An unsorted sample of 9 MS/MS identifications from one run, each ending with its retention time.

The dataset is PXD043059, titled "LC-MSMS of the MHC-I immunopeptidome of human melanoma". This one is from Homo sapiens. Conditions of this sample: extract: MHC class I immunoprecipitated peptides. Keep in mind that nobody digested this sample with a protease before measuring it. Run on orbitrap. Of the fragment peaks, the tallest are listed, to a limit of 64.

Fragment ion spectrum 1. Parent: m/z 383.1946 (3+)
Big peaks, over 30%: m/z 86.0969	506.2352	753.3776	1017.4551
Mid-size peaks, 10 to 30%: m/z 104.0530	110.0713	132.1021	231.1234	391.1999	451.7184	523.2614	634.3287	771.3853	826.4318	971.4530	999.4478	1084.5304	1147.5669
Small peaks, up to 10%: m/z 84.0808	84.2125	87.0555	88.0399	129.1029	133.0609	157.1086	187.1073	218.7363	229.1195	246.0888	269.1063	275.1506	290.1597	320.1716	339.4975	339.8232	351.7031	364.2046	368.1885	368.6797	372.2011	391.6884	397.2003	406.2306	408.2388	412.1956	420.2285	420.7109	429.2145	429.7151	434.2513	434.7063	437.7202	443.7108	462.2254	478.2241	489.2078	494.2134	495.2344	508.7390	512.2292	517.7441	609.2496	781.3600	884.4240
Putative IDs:
1. RYADKHMNI (0.99)
What each peak is: 132.1021 = y1, 320.1716 = b2, 506.2352 = b4, 634.3287 = b5, 771.3853 = b6, 451.7184 = b7 2+, 508.7390 = b8 2+, 229.1195 = y2-NH3, 489.2078 = b4-NH3, 753.3776 = b6-H2O, 884.4240 = b7-H2O, 999.4478 = b8-NH3, 1147.5669 = parent, 246.0888 = int(MN), 269.1063 = int(HM), 397.2003 = int(KHM), 512.2292 = int(DKHM), 84.0808 = imm K-NH3, 86.0969 = imm L/I, 87.0555 = imm N, 88.0399 = imm D, 104.0530 = imm M, 110.0713 = imm H
RT: 32.6 min

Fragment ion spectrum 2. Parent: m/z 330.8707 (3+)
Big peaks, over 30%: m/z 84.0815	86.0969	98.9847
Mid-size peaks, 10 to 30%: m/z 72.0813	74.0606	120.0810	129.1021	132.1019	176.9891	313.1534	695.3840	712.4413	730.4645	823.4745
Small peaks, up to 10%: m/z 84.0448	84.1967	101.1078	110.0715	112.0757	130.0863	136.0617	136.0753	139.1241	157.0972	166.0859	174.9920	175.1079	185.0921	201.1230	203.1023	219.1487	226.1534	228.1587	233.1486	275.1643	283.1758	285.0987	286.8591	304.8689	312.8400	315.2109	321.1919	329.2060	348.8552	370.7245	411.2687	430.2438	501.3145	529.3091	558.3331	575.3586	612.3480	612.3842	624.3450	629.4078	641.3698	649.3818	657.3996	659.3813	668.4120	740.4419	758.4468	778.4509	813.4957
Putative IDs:
1. KPGKFVTTL (0.99)
What each peak is: 132.1019 = y1, 233.1486 = y2, 226.1534 = b2, 283.1758 = b3, 411.2687 = b4, 558.3331 = b5, 657.3996 = b6, 329.2060 = b6 2+, 758.4468 = b7, 740.4419 = b7-H2O, 370.7245 = b7-H2O 2+, 101.1078 = a1, 629.4078 = a6, 430.2438 = int(PGKF), 529.3091 = int(PGKFV), 72.0813 = imm V, 74.0606 = imm T, 84.0815 = imm K-NH3, 86.0969 = imm L/I, 120.0810 = imm F
RT: 50.9 min

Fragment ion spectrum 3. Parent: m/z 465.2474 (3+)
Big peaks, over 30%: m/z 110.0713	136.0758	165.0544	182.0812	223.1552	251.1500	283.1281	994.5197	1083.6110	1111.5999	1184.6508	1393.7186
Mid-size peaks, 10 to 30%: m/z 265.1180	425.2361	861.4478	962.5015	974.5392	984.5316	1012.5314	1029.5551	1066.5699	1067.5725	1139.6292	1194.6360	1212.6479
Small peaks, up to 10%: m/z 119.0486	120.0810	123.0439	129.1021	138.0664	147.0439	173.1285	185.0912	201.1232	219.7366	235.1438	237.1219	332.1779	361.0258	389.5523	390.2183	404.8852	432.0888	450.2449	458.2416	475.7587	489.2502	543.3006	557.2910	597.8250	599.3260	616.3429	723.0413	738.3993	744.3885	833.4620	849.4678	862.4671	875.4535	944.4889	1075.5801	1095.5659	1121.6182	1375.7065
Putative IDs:
1. HLNERAKYVTY (0.99)
What each peak is: 182.0812 = y1, 283.1281 = y2, 744.3885 = y6, 251.1500 = b2, 849.4678 = b7, 425.2361 = b7 2+, 1012.5314 = b8, 1111.5999 = b9, 1212.6479 = b10, 265.1180 = y2-H2O, 994.5197 = b8-H2O, 1194.6360 = b10-H2O, 597.8250 = b10-H2O 2+, 223.1552 = a2, 984.5316 = a8, 1083.6110 = a9, 1184.6508 = a10, 1393.7186 = parent, 173.1285 = int(VT-CO), 201.1232 = int(VT), 110.0713 = imm H, 136.0758 = imm Y
RT: 38.6 min

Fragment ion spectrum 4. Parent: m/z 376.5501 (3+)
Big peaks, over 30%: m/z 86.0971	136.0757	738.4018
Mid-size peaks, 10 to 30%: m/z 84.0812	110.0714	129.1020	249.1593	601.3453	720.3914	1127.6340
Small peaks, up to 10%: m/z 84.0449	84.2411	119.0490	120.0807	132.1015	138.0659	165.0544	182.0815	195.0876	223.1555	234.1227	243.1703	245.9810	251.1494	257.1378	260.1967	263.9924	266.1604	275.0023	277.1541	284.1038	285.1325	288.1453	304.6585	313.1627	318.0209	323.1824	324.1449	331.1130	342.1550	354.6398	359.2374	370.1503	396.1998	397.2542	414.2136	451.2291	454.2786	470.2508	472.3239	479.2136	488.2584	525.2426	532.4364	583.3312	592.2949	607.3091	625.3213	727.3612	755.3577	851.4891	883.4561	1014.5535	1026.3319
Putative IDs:
1. IYLHFGHKL (0.99)
What each peak is: 132.1015 = y1, 260.1967 = y2, 397.2542 = y3, 454.2786 = y4, 601.3453 = y5, 738.4018 = y6, 851.4891 = y7, 1014.5535 = y8, 277.1541 = b2, 243.1703 = y2-NH3, 249.1593 = a2, 1127.6340 = parent, 195.0876 = int(GH), 223.1555 = int(LH-CO), 251.1494 = int(LH), 257.1378 = int(HF-CO), 266.1604 = int(HK), 285.1325 = int(HF), 323.1824 = int(GHK), 342.1550 = int(HFG), 414.2136 = int(YLH), 470.2508 = int(FGHK), 479.2136 = int(HFGH), 84.0812 = imm K-NH3, 86.0971 = imm L/I, 110.0714 = imm H, 120.0807 = imm F, 136.0757 = imm Y
RT: 58.9 min

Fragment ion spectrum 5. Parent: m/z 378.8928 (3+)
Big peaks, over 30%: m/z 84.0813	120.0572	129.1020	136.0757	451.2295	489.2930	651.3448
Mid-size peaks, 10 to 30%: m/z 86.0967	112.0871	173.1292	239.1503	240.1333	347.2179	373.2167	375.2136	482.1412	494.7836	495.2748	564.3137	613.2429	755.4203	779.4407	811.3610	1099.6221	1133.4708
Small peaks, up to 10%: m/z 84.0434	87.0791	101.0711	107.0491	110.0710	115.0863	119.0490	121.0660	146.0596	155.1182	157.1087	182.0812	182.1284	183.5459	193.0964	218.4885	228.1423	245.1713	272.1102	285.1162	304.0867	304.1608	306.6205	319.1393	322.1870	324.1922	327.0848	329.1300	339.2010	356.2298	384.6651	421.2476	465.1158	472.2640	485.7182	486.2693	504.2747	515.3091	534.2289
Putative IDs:
1. KQVKSIERF (0.99)
What each peak is: 322.1870 = y2, 451.2295 = y3, 564.3137 = y4, 651.3448 = y5, 779.4407 = y6, 356.2298 = b3, 494.7836 = y8-H2O 2+, 495.2748 = y8-NH3 2+, 239.1503 = b2-H2O, 240.1333 = b2-NH3, 339.2010 = b3-NH3, 373.2167 = parent-NH3 3+, 486.2693 = int(SIER), 84.0434 = imm E-H2O, 84.0813 = imm K-NH3, 86.0967 = imm L/I, 101.0711 = imm Q, 112.0871 = imm R-NH3
RT: 32.4 min

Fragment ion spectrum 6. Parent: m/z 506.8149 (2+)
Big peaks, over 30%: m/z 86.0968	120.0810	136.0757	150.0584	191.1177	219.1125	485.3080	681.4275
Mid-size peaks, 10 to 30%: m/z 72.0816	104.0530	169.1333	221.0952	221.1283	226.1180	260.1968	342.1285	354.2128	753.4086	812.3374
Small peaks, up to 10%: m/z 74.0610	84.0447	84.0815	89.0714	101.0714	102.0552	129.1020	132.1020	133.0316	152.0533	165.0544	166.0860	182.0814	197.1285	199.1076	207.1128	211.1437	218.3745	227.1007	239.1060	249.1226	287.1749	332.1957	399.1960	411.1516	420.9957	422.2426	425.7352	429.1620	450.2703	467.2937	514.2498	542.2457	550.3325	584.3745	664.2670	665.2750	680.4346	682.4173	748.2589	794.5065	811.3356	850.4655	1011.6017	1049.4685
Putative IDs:
1. AFLPVPQKI (0.99)
What each peak is: 132.1020 = y1, 260.1968 = y2, 485.3080 = y4, 584.3745 = y5, 681.4275 = y6, 794.5065 = y7, 219.1125 = b2, 332.1957 = b3, 467.2937 = y4-H2O, 191.1177 = a2, 169.1333 = int(PV-CO), 197.1285 = int(PV), 211.1437 = int(LP), 226.1180 = int(PQ), 354.2128 = int(PQK), 550.3325 = int(PVPQK), 72.0816 = imm V, 84.0447 = imm Q-NH3, 84.0815 = imm K-NH3, 86.0968 = imm L/I, 101.0714 = imm Q, 120.0810 = imm F
RT: 84.8 min

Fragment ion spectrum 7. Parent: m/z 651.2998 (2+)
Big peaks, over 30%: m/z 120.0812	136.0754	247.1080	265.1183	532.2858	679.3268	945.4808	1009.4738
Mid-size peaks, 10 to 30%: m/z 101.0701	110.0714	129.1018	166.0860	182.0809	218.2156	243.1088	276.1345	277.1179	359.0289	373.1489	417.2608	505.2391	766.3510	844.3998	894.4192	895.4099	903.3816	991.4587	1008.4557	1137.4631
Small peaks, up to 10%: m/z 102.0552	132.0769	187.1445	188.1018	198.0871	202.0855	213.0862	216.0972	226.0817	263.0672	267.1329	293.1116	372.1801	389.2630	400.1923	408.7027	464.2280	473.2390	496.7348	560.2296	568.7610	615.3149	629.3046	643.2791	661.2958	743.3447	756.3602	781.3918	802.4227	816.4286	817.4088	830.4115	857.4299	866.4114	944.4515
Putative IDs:
1. RFLDM(ox)SQNQF (0.99)
What each peak is: 166.0860 = y1, 417.2608 = b3, 532.2858 = b4, 679.3268 = b5, 766.3510 = b6, 894.4192 = b7, 1008.4557 = b8, 568.7610 = b9 2+, 276.1345 = y2-H2O, 277.1179 = y2-NH3, 830.4115 = b7-CH4SO, 944.4515 = b8-CH4SO, 389.2630 = a3, 101.0701 = imm Q, 120.0812 = imm F
RT: 63.3 min

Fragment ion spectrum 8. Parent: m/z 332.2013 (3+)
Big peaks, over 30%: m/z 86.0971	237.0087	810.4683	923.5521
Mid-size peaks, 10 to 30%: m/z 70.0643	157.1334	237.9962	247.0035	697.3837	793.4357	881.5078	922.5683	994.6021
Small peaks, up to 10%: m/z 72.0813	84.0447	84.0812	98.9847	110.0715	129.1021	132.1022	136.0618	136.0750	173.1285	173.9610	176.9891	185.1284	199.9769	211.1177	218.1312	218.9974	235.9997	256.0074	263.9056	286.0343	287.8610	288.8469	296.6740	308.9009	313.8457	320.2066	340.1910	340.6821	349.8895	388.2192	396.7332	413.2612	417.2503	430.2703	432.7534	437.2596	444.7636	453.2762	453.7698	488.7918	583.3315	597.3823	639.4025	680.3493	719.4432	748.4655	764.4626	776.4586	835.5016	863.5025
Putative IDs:
1. AIARARHSL (0.99)
What each peak is: 132.1022 = y1, 583.3315 = y5, 810.4683 = y7, 923.5521 = y8, 185.1284 = b2, 639.4025 = b6, 320.2066 = b6 2+, 776.4586 = b7, 863.5025 = b8, 793.4357 = y7-NH3, 396.7332 = y7-H2O 2+, 453.2762 = y8-H2O 2+, 453.7698 = y8-NH3 2+, 157.1334 = a2, 748.4655 = a7, 835.5016 = a8, 86.0971 = imm L/I, 110.0715 = imm H
RT: 22.5 min

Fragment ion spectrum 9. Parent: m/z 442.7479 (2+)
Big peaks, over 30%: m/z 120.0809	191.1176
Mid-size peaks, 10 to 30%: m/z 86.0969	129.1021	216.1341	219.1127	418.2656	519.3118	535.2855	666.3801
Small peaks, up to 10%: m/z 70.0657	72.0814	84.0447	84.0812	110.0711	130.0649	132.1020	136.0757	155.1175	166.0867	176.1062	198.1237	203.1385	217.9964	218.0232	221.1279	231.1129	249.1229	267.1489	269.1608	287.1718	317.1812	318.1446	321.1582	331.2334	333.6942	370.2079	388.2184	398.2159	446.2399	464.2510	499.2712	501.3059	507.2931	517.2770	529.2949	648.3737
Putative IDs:
1. AFFTSKAL (0.99)
What each peak is: 132.1020 = y1, 203.1385 = y2, 331.2334 = y3, 418.2656 = y4, 519.3118 = y5, 666.3801 = y6, 333.6942 = y6 2+, 219.1127 = b2, 501.3059 = y5-H2O, 648.3737 = y6-H2O, 191.1176 = a2, 198.1237 = int(SK-H2O), 216.1341 = int(SK), 221.1279 = int(FT-CO), 231.1129 = int(FT-H2O), 249.1229 = int(FT), 269.1608 = int(SKA-H2O), 287.1718 = int(SKA), 317.1812 = int(TSK), 388.2184 = int(TSKA), 464.2510 = int(FTSK), 84.0812 = imm K-NH3, 86.0969 = imm L/I, 120.0809 = imm F
RT: 71.3 min